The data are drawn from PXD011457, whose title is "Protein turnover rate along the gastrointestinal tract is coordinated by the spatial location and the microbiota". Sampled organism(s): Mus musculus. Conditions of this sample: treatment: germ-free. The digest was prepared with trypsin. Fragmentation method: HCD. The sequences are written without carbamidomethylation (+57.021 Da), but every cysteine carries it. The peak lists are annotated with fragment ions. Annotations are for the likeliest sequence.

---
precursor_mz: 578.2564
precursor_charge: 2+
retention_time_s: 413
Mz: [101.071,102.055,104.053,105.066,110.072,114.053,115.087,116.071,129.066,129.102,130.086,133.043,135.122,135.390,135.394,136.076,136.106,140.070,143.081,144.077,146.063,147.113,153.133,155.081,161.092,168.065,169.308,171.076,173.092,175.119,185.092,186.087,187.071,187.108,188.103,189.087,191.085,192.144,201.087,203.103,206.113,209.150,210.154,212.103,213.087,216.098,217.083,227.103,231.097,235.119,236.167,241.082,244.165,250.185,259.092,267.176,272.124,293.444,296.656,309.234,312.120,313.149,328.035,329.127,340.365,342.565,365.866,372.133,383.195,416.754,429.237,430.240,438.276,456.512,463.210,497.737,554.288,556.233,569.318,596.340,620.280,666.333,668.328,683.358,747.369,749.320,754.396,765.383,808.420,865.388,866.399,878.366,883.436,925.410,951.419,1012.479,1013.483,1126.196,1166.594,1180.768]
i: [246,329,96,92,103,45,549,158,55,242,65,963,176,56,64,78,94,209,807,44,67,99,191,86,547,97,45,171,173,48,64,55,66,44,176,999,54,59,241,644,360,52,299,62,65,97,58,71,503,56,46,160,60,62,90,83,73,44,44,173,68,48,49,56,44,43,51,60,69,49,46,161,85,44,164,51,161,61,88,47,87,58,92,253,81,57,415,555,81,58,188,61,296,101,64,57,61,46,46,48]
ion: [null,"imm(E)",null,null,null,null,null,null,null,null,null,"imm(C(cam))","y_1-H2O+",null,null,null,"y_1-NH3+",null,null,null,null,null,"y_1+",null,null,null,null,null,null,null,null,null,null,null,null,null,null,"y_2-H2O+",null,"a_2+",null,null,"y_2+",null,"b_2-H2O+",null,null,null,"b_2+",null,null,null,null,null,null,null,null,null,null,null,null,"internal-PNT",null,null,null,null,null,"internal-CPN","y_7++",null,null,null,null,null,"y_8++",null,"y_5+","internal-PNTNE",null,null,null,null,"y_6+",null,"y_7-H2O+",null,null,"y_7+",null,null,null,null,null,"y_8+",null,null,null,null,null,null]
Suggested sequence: TECPNTNEGK[+6.0201] - very strong
Mods: a heavy SILAC label on K10
Calculated mass: 1154.4969 Da
Share of listed intensity explained: 31%
Backbone bonds with an ion: 6 of 9
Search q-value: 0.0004
Taxon: Mus musculus
Precursor neutral mass: 1154.498 Da
Stretches of unproven order: T1-E2, T6-E8